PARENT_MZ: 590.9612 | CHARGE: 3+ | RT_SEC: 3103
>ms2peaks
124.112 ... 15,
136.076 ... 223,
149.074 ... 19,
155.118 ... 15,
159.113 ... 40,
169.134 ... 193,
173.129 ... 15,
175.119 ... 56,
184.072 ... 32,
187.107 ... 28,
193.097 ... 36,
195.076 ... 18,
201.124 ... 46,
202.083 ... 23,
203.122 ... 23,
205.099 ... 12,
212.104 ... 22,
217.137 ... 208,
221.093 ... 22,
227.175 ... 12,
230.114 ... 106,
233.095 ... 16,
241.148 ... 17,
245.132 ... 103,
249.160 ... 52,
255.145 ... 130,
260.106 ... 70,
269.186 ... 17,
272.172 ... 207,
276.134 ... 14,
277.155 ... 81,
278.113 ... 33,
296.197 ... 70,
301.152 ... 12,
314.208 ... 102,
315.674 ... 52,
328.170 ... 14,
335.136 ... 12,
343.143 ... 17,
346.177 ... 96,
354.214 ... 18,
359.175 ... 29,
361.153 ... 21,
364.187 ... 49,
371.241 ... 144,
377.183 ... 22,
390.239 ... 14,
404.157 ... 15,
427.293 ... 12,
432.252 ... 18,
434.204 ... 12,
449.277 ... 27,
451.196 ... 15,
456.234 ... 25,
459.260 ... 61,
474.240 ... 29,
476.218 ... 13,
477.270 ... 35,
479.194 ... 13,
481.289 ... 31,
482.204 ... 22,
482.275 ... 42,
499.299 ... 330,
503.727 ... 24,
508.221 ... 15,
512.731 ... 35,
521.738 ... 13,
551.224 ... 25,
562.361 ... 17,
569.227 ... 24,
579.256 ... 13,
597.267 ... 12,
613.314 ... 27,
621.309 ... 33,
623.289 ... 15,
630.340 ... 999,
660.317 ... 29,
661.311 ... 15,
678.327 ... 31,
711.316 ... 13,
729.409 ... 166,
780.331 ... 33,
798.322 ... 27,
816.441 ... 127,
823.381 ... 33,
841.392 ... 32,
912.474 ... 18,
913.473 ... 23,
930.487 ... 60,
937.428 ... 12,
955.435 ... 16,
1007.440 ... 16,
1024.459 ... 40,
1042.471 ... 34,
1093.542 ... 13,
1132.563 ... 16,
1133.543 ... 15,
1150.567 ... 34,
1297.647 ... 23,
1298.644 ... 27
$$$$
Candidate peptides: {"LMTQFGYNSVMQVPR": "almost certain"}
Molecular formula: C78H123N21O22S2
Precursor mass error: +1.4 ppm
Intensity explained: 77%
From protein: Large ribosomal subunit protein uL5 (rplE, Q7MYG3)
Observed mass: 1769.862 Da
Fragment annotation:
y1: 175.119
y2: 272.172
y3: 371.241
y4: 499.299
y5: 630.340
y5(2+): 315.674
y6: 729.409
y7: 816.441
y8: 930.487
y9: 1093.542
y10: 1150.567
y11: 1297.647
b2: 245.132
b3: 346.177
b4: 474.240
b5: 621.309
b6: 678.327
b7: 841.392
b8: 955.435
b9: 1042.471
y2-17: 255.145
y3-17: 354.214
y4-18: 481.289
y4-17: 482.275
y5-17: 613.314
y8-18: 912.474
y10-18: 1132.563
y10-17: 1133.543
b3-18: 328.170
b6-18: 660.317
b7-18: 823.381
b8-18: 937.428
b9-18: 1024.459
a2: 217.137
int(SV-28): 159.113
int(NS-18): 184.072
int(SV): 187.107
int(GY-28): 193.097
int(NS): 202.083
int(FG): 205.099
int(TQ-18): 212.104
int(GY): 221.093
int(TQ): 230.114
int(MT): 233.095
int(MQ): 260.106
int(QF): 276.134
int(YN): 278.113
int(NSV): 301.152
int(GYN): 335.136
int(MTQ-18): 343.143
int(VMQ): 359.175
int(MTQ): 361.153
int(TQF): 377.183
int(TQFG): 434.204
int(MQVP): 456.234
int(FGYN): 482.204
int(MTQF): 508.221
immonium Y: 136.076
b6-18 iso1: 661.311
y11 iso1: 1298.644

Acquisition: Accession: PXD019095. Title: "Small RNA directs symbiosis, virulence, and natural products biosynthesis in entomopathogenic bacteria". Material from Photorhabdus laumondii was analysed. Cell pellets lysed in deoxycholate buffer, reduced with TCEP, alkylated with chloroacetamide, trypsin digested, desalted on C18 spin columns; nanoLC C18 30 min gradient on Q Exactive Plus, label-free quantification. The enzyme used for digestion was trypsin.